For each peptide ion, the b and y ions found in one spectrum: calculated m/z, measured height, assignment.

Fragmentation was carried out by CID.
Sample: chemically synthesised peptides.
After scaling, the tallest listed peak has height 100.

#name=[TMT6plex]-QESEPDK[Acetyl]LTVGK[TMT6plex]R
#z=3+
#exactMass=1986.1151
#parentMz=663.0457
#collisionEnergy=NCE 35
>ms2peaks
344.737 (2) (y4 2+); 358.229 (6) (b1); 395.261 (3) (y5 2+); 451.803 (2) (y6 2+); 487.271 (10) (b2); 536.856 (62) (y7 2+); 543.269 (3) (b7 2+); 574.303 (4) (b3); 589.398 (4) (y3); 594.369 (1) (y8 2+);
599.811 (2) (b8 2+); 642.896 (29) (y9 2+); 650.335 (2) (b9 2+); 688.467 (2) (y4); 703.346 (24) (b4); 707.417 (3) (y10 2+); 728.380 (1) (b11 2+); 750.933 (19) (y11 2+); 789.514 (5) (y5); 815.454 (14) (y12 2+);
902.598 (2) (y6); 907.009 (13) (b12 2+); 915.426 (100) (b6); 1072.704 (2) (y7); 1085.531 (4) (b7); 1198.615 (1) (b8); 1284.784 (2) (y9)

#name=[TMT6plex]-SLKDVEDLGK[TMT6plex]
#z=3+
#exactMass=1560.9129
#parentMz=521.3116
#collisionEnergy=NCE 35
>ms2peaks
273.694 (4) (y3 2+); 337.208 (2) (b4 2+); 376.276 (20) (y1); 386.742 (28) (b5 2+); 395.729 (9) (y5 2+); 433.297 (100) (y2); 445.263 (3) (y6 2+); 451.263 (16) (b6 2+); 502.777 (13) (y7 2+); 508.777 (30) (b7 2+);
546.381 (16) (y3); 558.381 (8) (b3); 565.319 (77) (b8 2+); 566.824 (14) (y8 2+); 593.829 (9) (b9 2+); 623.366 (1) (y9 2+); 661.408 (19) (y4); 673.408 (5) (b4); 772.477 (11) (b5); 790.451 (18) (y5);
901.519 (3) (b6); 1016.546 (1) (b7)

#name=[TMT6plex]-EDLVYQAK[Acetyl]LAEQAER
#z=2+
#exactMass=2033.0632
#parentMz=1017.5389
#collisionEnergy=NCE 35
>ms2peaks
359.213 (11) (b1); 375.199 (2) (y3); 474.240 (100) (b2); 503.257 (19) (y4); 587.324 (51) (b3); 609.832 (2) (b8 2+); 632.300 (12) (y5); 686.392 (67) (b4); 703.337 (26) (y6); 816.421 (29) (y7);
849.456 (35) (b5); 865.962 (1) (b13 2+); 977.514 (40) (b6); 986.527 (33) (y8); 1048.551 (20) (b7); 1057.564 (41) (y9); 1185.622 (38) (y10); 1218.657 (37) (b8); 1331.741 (24) (b9); 1348.686 (97) (y11);
1402.778 (18) (b10); 1447.754 (32) (y12); 1531.821 (15) (b11); 1560.838 (60) (y13); 1659.879 (6) (b12); 1675.865 (15) (y14); 1730.916 (3) (b13); 1859.959 (11) (b14)

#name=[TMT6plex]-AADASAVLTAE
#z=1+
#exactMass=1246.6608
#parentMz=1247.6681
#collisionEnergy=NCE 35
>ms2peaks
372.244 (2) (b2); 487.271 (32) (b3); 558.308 (11) (b4); 645.341 (25) (b5); 716.378 (54) (b6); 815.446 (100) (b7); 928.530 (90) (b8); 947.468 (1) (y10); 1029.578 (46) (b9); 1100.615 (17) (b10)

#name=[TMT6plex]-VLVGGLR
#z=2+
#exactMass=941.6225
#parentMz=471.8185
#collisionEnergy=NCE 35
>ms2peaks
175.119 (44) (y1); 288.203 (2) (y2); 329.239 (49) (b1); 345.224 (3) (y3); 402.246 (20) (y4); 442.323 (49) (b2); 501.314 (25) (y5); 541.391 (47) (b3); 598.413 (26) (b4); 614.398 (88) (y6);
655.434 (100) (b5); 768.518 (70) (b6)

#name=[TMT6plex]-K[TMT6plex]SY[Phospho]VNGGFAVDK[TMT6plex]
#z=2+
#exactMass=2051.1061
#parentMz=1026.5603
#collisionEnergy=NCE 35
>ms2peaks
376.276 (91) (y1); 491.303 (22) (y2); 587.428 (36) (b1); 590.371 (13) (y3); 661.408 (16) (y4); 674.460 (6) (b2); 696.360 (3) (b8 2+); 731.878 (7) (b9 2+); 733.350 (1) (y11 2+); 781.413 (5) (b10 2+);
808.477 (8) (y5); 838.926 (31) (b11 2+); 865.498 (11) (y6); 917.490 (3) (b3); 922.520 (24) (y7); 1016.558 (7) (b4); 1036.562 (11) (y8); 1130.601 (19) (b5); 1135.631 (9) (y9); 1187.623 (6) (b6);
1244.644 (6) (b7); 1378.661 (4) (y10); 1391.713 (12) (b8); 1462.750 (12) (b9); 1465.693 (27) (y11); 1561.818 (23) (b10); 1676.845 (100) (b11)

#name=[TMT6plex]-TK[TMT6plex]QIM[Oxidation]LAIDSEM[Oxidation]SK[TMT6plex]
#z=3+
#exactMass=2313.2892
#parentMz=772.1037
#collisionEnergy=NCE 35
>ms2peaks
376.276 (8) (y1); 408.771 (4) (b3 2+); 463.308 (12) (y2); 465.313 (8) (b4 2+); 538.831 (12) (b5 2+); 563.287 (12) (y8 2+); 595.373 (20) (b6 2+); 610.343 (8) (y3); 630.891 (52) (b7 2+); 687.433 (40) (b8 2+);
688.476 (4) (b2); 739.386 (12) (y4); 744.947 (100) (b9 2+); 826.418 (20) (y5); 852.984 (20) (b11 2+); 926.502 (8) (b12 2+); 941.445 (20) (y6); 970.018 (4) (b13 2+); 1054.529 (12) (y7); 1125.566 (4) (y8)